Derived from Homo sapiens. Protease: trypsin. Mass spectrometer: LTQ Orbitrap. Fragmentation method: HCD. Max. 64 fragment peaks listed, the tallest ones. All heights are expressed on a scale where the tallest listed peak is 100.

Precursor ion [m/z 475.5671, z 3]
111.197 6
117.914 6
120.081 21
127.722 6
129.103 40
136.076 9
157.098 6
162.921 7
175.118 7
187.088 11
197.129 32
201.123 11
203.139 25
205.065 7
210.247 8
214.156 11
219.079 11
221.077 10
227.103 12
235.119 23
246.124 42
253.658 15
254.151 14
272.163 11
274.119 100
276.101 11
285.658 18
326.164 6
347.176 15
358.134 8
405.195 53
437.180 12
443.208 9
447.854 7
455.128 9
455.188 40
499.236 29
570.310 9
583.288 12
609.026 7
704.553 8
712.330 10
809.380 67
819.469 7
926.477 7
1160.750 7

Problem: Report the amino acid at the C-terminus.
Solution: Aspartate, written D.

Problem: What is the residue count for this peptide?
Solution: The peptide has 13 residues.

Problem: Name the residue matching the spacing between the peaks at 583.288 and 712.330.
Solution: Observed difference: 129.042. Matching residue: glutamate (E). Residue mass: 129.043.

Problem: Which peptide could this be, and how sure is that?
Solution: QLAM[Oxidation]GVPEKPHSD (confidence 99%)

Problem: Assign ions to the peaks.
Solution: 214.156 a2, 221.077 y2, 254.151 internal GVP, 276.101 internal AM[Oxidation]G, 358.134 y3, 405.195 y7^2, 437.180 y4-H2O, 455.188 y4, 499.236 b5-H2O, 583.288 y5, 712.330 y6, 809.380 y7

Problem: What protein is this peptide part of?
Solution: Insulin-induced gene 1 protein (INSIG1, O15503), residues 265 to 277.

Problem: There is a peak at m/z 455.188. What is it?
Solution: m/z 455.188: y4, the last 4 residues (PHSD), charge 1+.

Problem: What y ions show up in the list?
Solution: y2, y3, y4, y5, y6 and y7.

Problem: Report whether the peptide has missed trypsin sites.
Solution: Missed cleavages: none.